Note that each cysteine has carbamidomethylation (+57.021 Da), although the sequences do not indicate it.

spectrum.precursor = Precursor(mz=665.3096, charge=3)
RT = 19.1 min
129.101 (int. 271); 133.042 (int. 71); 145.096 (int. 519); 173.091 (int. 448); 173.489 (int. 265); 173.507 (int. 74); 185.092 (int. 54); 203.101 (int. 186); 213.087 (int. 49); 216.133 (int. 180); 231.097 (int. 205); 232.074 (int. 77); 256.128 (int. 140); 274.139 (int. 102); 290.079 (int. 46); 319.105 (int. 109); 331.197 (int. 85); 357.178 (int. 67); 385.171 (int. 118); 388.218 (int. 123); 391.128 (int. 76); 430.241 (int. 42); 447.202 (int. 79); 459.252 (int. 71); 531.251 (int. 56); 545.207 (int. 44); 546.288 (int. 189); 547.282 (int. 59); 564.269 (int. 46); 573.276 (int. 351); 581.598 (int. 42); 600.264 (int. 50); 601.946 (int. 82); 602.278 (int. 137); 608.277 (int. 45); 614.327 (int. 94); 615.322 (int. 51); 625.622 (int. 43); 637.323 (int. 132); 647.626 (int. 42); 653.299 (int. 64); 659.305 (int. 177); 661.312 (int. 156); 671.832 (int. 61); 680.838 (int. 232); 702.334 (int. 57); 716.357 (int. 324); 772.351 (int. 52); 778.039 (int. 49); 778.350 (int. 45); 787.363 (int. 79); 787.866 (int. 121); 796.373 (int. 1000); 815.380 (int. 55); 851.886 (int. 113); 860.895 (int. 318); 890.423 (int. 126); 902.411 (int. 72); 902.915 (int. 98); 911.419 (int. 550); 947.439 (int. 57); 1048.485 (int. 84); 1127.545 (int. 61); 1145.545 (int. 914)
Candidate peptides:
1. TATECASKPGTTQDSAGPSK 99%
Error: +0.6 ppm
Matched intensity: 86%
Protein: Replication termination factor 2 (Rtf2, Q99K95)
Protein positions: 204-223
Precursor neutral mass: 1992.907 Da
Order taken from the database: T1-A2, G10-T11, T12-Q13, P18-K20
Labelled peaks:
129.101 y(1)-H2O+
133.042 imm. C(cam)
145.096 a(2)+
173.091 b(2)+
185.092 internal PS
203.101 internal TT
213.087 internal TE-H2O
216.133 y(2)-H2O+
231.097 internal TE
232.074 internal CA
256.128 b(3)-H2O+
274.139 b(3)+
290.079 internal EC
319.105 internal CAS
331.197 y(3)+
357.178 internal PGTT
385.171 b(4)-H2O+
388.218 y(4)+
391.128 internal TEC
447.202 internal CASK
459.252 y(5)+
545.207 b(5)-H2O+
546.288 y(6)+
564.269 y(12)-H2O++
573.276 y(12)++
600.264 internal PGTTQD
637.323 y(13)++
659.305 precursor-H2O+++
661.312 y(7)+
671.832 y(14)-H2O++
680.838 y(14)++
716.357 y(15)++
772.351 y(8)-NH3+
787.363 y(16)-H2O++
787.866 y(16)-NH3++
796.373 y(16)++
851.886 y(17)-H2O++
860.895 y(17)++
890.423 y(9)+
902.411 y(18)-H2O++
902.915 y(18)-NH3++
911.419 y(18)++
1048.485 y(11)+
1127.545 y(12)-H2O+
1145.545 y(12)+

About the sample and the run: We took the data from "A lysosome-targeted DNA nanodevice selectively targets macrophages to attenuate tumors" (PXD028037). The analysed material came from Mus musculus. Cells lysed in 4% sodium deoxycholate, reduced with DTT, alkylated with iodoacetamide, trypsin digested overnight, SDC removed by TFA precipitation, desalted on Oasis HLB µElution plate; LC-MS/MS on Orbitrap Fusion Lumos. The peptides come from proteins digested with trypsin. Acquired on Orbitrap Fusion Lumos with HCD.